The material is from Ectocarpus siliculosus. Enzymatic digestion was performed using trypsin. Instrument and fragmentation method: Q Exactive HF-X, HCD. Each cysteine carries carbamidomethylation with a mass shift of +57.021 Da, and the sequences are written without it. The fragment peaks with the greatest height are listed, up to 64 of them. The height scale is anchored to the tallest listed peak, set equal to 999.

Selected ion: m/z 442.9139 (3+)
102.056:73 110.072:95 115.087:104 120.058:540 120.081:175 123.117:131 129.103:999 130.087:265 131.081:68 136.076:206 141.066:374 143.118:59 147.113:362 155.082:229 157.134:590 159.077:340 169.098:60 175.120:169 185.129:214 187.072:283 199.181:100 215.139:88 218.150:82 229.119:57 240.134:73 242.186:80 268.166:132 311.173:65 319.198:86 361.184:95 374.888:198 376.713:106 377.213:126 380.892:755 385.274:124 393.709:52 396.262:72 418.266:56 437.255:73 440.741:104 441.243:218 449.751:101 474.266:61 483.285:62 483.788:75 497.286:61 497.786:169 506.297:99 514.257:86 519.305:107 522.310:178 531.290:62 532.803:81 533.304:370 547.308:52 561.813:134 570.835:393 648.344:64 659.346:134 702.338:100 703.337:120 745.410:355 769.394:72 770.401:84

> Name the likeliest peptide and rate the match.
ADPGLKPTEVTAK
How sure: 0.99

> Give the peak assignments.
mz,ion
102.056,Imm-E
129.103,y1-H2O
130.087,y1-NH3
147.113,y1
159.077,a2
187.072,b2
218.150,y2
268.166,PGL internal
319.198,y3
380.892,y11+++
396.262,PGLK internal
418.266,y4
437.255,y8++
522.310,y10++
547.308,y5
570.835,y11++
745.410,y7